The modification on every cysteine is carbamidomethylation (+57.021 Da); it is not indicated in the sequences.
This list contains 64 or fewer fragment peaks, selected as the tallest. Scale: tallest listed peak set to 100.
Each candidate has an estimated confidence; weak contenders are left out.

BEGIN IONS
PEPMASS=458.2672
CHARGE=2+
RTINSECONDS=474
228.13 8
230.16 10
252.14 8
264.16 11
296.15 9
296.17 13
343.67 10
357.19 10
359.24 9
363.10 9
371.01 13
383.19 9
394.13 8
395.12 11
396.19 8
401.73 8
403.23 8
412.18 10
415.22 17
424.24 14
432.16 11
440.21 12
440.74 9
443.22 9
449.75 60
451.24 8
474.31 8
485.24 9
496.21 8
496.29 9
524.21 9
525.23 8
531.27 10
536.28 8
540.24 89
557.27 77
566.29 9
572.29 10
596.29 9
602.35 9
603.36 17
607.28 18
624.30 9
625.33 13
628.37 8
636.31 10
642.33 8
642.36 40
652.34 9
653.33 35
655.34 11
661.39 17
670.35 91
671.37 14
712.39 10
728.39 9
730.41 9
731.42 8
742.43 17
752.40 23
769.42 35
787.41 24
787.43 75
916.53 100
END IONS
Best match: KGQENLVK (99%)
Elemental formula: C39H70N12O13; Theoretical neutral mass: 914.5185 Da; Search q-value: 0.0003; Protein match: Hypothetical transglycolase (BruAb1_1443, Q57C61); Organism: Brucella abortus; Neutral mass: 914.520 Da; Stretches of unproven order: none
Peak assignments:
- b6, 670.35
- b5-NH3, 540.24
- b5, 557.27
- y7, 787.43
- p-NH3^2+, 449.75
- a6, 642.36
- b7, 769.42
- b6-NH3, 653.33
- b7-NH3, 752.40
- b3-H2O, 296.17
- y6-H2O, 712.39
- y5, 602.35
- y6, 730.41
- b4, 443.22
- internal QENL, 485.24
- b6-H2O, 652.34
- internal NL, 228.13

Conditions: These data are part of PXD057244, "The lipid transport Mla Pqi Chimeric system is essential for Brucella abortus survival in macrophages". The sample derives from Brucella abortus. Sample details: material: cell lysate; extract: Strep-tag affinity pull-down of MpcA (MagStrep XT beads). The peptides result from digestion with trypsin. Instrument = timsTOF Pro.